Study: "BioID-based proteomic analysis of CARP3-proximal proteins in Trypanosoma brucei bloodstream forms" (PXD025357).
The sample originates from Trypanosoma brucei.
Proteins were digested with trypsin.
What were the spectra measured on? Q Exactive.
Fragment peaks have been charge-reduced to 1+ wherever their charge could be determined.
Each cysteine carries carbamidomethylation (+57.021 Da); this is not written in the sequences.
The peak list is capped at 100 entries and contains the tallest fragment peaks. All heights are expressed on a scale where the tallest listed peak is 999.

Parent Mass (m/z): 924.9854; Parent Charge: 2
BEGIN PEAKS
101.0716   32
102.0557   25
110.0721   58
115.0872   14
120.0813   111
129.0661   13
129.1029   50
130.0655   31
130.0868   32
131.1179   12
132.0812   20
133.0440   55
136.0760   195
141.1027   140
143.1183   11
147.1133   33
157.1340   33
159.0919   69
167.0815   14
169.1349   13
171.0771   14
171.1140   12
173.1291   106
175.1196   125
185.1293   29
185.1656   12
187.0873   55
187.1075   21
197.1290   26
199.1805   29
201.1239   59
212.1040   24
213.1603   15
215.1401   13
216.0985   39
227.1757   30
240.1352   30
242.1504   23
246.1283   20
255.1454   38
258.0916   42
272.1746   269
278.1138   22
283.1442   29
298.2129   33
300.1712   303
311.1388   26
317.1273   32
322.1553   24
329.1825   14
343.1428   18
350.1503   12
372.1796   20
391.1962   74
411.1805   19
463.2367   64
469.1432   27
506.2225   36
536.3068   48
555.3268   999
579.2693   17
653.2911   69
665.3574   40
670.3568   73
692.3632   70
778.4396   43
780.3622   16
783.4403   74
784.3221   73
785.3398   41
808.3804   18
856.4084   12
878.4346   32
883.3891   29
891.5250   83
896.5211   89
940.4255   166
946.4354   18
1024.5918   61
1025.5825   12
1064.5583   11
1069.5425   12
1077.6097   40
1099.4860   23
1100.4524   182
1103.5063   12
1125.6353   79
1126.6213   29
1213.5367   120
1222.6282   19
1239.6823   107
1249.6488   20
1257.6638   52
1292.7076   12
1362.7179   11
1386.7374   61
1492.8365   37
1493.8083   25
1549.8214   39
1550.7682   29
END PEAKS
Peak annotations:
mz,ion
175.1196,y1 +R
272.1746,y2 +P
555.3268,y5 +PSV
670.3568,y6 +D
783.4403,y7 +L
896.5211,y8 +I
1024.5918,y9 +Q
1125.6353,y10 +T
1239.6823,y11 +N
1386.7374,y12 +F
1549.8214,y13 +Y
300.1712,b2 +LW
463.2367,b3 +Y
255.1454,y2-NH3
1222.6282,y11-NH3
808.3804,b6-NH3
169.1349,internal-VP-CO
187.1075,internal-SV
197.1290,internal-VP
199.1805,internal-IL-CO
216.0985,internal-NT
227.1757,internal-IL
242.1504,internal-QI
283.1442,internal-YF-CO
311.1388,internal-YF
322.1553,internal-WY-CO
350.1503,internal-WY
101.0716,Imm-Q
120.0813,Imm-F
136.0760,Imm-Y
159.0919,Imm-W
ID: LWYFNTQILDPSVPR
ID confidence: 99%
Other candidates: none found
Mods: none | Monoisotopic mass: 1847.9570 Da | Mass error: -0.4 ppm | Matched intensity: 54% | Bond coverage: 11 of 14 | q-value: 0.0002 | Source protein: glutamate--tRNA ligase (Tb06.26G9.450, Q587C5) | Location: 348-362 | Organism: Trypanosoma brucei